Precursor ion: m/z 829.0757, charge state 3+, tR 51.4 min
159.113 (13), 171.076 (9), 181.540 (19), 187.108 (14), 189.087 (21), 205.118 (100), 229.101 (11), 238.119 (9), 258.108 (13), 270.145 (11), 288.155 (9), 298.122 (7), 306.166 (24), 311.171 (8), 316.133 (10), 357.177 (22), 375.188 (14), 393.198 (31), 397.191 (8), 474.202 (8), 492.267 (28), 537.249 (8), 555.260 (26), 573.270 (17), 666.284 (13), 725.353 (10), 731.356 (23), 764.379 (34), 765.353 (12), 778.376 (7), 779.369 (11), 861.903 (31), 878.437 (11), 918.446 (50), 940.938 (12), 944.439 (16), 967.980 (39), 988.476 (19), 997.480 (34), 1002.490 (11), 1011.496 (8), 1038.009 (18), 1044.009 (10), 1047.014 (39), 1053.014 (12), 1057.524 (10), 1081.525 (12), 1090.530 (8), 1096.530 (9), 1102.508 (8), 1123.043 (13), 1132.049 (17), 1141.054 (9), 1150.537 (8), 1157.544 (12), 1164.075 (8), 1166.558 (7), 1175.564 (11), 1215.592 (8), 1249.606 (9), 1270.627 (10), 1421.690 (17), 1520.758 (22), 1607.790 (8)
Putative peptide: GTPMSVGTLEEIIDDNHAIVSTSV
Confidence in the match: 90%
Neutral mass: 2484.205 Da
Specificity: one end was not made by the enzyme
Fragment matches: internal-ST-H2O at 171.076, y2-H2O at 187.108, internal-ST at 189.087, y2 at 205.118, internal-PM at 229.101, b3-H2O at 238.119, y3-H2O at 288.155, internal-PMS-H2O at 298.122, y3 at 306.166, internal-PMS at 316.133, y4-H2O at 375.188, y4 at 393.198, b5 at 474.202, y5 at 492.267, b6-H2O at 555.260, b6 at 573.270, b18^2+ at 940.938, b19-H2O^2+ at 988.476, b19^2+ at 997.480, b20-H2O^2+ at 1038.009, b20^2+ at 1047.014, b21-H2O^2+ at 1081.525, b21^2+ at 1090.530, b11 at 1102.508, b22-H2O^2+ at 1132.049, b22^2+ at 1141.054, y11 at 1157.544, y22^2+ at 1164.075, b23-H2O^2+ at 1175.564, b12 at 1215.592, y12 at 1270.627

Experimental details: This sample is of Homo sapiens origin. Conditions of this sample: treatment: in situ SDA crosslinking with UV; fraction: SEC fraction 5. Proteolysis was carried out with trypsin. The mass spectrometer was Orbitrap Eclipse.